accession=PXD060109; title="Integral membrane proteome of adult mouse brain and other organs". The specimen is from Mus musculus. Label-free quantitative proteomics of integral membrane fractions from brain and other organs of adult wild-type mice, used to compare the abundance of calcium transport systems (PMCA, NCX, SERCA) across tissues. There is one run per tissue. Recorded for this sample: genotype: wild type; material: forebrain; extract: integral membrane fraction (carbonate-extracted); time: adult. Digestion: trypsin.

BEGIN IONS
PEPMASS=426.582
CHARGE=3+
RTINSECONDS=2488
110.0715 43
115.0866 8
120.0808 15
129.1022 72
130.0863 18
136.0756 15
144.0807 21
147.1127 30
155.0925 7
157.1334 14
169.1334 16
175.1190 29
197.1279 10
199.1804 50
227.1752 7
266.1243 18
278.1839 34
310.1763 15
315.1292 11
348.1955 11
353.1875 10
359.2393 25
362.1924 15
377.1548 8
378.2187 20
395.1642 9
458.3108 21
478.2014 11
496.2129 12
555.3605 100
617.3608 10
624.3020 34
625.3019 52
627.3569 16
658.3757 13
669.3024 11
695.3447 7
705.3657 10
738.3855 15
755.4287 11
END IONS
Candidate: HQETKVPVAIR
Certainty: near certain, 99%
Alternative assignments: none close
Chemical formula: C56H96N18O16
Intensity explained: 43%
Order taken from the database: H1-Q2, K5-V6, A9-I10
Ion assignments:
m/z 110.0715: immonium H
m/z 169.1334: internal-VP-CO
m/z 175.1190: y(1)
m/z 197.1279: internal-VP
m/z 266.1243: b(2)
m/z 278.1839: y(5)++
m/z 353.1875: b(6)-H2O++
m/z 359.2393: y(3)
m/z 362.1924: b(6)++
m/z 377.1548: b(3)-H2O
m/z 395.1642: b(3)
m/z 458.3108: y(4)
m/z 478.2014: b(4)-H2O
m/z 496.2129: b(4)
m/z 555.3605: y(5)
m/z 705.3657: b(6)-H2O